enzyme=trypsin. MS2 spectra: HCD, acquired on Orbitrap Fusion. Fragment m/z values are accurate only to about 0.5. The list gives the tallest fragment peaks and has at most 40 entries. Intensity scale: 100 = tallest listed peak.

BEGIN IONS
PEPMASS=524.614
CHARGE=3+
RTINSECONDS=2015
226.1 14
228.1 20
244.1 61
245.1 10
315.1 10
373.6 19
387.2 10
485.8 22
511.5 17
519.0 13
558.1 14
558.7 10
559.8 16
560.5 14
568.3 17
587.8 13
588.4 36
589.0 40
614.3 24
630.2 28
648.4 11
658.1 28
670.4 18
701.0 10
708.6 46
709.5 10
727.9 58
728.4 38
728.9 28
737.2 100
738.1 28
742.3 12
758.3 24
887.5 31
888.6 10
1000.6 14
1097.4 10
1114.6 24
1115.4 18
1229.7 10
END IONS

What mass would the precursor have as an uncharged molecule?
1570.820 Da, calculated as (m/z − 1.00728) × 3.

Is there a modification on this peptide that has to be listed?
Modifications to report: none.

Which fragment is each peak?
244.1 → y(2) +PK
630.2 → y(5) +EQE
758.3 → y(6) +K
887.5 → y(7) +E
1000.6 → y(8) +L
1114.6 → y(9) +N
558.1 → y(9)++
614.3 → y(10)++ +I
658.1 → y(11)++ +S
708.6 → y(12)++ +T
737.2 → y(13)++ +G
226.1 → y(2)-H2O
727.9 → y(13)-H2O++
519.0 → prec-H2O+++
888.6 → y(7) 13C
1115.4 → y(9) 13C

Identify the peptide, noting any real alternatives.
VGTSINLEKEQEPK
Match confidence: 99%
Other possibilities: nothing close

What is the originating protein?
Golgin candidate 1 (GC1, Q8S8N9), residues 224 to 237; number of other genes with the same peptide: 3.